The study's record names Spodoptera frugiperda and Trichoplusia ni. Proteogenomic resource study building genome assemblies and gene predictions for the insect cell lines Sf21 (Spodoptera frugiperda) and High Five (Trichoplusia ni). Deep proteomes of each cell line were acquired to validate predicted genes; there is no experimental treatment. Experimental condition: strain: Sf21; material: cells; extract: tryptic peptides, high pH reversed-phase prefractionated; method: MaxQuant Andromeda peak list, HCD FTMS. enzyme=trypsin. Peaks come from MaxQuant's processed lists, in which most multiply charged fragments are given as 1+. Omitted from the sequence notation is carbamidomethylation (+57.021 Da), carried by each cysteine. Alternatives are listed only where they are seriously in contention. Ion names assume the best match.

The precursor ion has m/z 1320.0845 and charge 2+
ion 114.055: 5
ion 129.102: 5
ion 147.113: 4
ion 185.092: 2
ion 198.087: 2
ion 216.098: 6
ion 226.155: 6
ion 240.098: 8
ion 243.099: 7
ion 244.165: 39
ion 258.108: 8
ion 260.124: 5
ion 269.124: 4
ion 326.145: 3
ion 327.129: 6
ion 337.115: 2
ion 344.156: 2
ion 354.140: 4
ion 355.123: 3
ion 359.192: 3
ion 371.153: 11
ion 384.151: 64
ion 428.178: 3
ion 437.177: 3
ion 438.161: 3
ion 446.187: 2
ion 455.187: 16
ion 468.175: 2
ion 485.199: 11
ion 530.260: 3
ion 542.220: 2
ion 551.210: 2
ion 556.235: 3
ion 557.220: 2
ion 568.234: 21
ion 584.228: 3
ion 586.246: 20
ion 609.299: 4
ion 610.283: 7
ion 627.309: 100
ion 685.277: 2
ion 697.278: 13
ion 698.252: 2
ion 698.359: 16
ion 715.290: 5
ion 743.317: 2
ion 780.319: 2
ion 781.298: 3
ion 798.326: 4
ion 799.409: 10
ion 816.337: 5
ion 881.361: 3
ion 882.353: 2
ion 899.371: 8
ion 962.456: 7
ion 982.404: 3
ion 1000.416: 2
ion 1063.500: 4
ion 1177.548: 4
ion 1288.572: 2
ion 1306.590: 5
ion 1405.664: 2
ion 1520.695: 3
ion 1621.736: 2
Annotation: b1 = 114.055 | y1-H2O = 129.102 | y1 = 147.113 | internal NT-H2O = 198.087 | internal NT = 216.098 | y2-H2O = 226.155 | internal EQ-H2O = 240.098 | b2 = 243.099 | y2 = 244.165 | internal EQ = 258.108 | internal PGN = 269.124 | internal QNT-H2O = 326.145 | internal NDP = 327.129 | internal QNT = 344.156 | y3 = 359.192 | b3 = 371.153 | internal PGND = 384.151 | internal NTET = 446.187 | b4-NH3 = 468.175 | b4 = 485.199 | y5 = 530.260 | b5-H2O = 568.234 | b5 = 586.246 | y6-H2O = 609.299 | y6-NH3 = 610.283 | y6 = 627.309 | b6-H2O = 697.278 | b6 = 715.290 | b7-H2O = 798.326 | b7 = 816.337 | b8-H2O = 899.371 | y9 = 962.456 | b9-H2O = 1000.416 | y10 = 1063.500 | y11 = 1177.548 | y12-H2O = 1288.572 | y12 = 1306.590 | y13 = 1405.664 | y14 = 1520.695 | y15 = 1621.736
Candidate: [Acetyl]-AEQNTETTTTDVENTYTAPGNDPK, 99%
Chemical formula: C108H167N29O48; Monoisotopic mass: 2638.1518 Da; Error: +1.0 ppm; Explained intensity: 81%; Cleavages seen: 19 of 23; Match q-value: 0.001; Taxon: Spodoptera frugiperda; Measured neutral mass: 2638.154 Da